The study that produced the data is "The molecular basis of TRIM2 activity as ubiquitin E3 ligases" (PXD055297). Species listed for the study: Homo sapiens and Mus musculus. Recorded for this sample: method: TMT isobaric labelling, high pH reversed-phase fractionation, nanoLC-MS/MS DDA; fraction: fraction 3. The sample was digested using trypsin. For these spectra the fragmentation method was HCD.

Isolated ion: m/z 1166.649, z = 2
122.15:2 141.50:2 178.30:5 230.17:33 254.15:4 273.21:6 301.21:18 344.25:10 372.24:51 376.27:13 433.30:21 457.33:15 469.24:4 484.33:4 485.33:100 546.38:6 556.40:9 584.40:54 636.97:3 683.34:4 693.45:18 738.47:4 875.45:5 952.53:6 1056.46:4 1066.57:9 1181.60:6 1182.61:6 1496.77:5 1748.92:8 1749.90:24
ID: [TMT6plex]-AALVPGVSQVDNGSDFLGK[TMT6plex] (confidence 0.99)
Modified residues: a TMT 6/10/11-plex tag on the N-terminus and a TMT 6/10/11-plex tag on K19 | Molecular formula: C98[13C]8H172N24[15N]2O32 | Theoretical neutral mass: 2331.2840 Da | Explained intensity: 86% | Neutral mass: 2331.283 Da | Specificity: one end was not made by the enzyme | Order not shown by the fragments: P5-G6, V7-V10, G13-D15
What each peak is:
230.17 → intact tag
254.15 → VPG internal
273.21 → a1
301.21 → b1
344.25 → a2
372.24 → b2
376.27 → y1
433.30 → y2
457.33 → a3
469.24 → PGVSQ internal
485.33 → b3
546.38 → y3
556.40 → a4
584.40 → b4
693.45 → y4
738.47 → b6
952.53 → y7
1066.57 → y8
1181.60 → y9
1182.61 → y9 isotope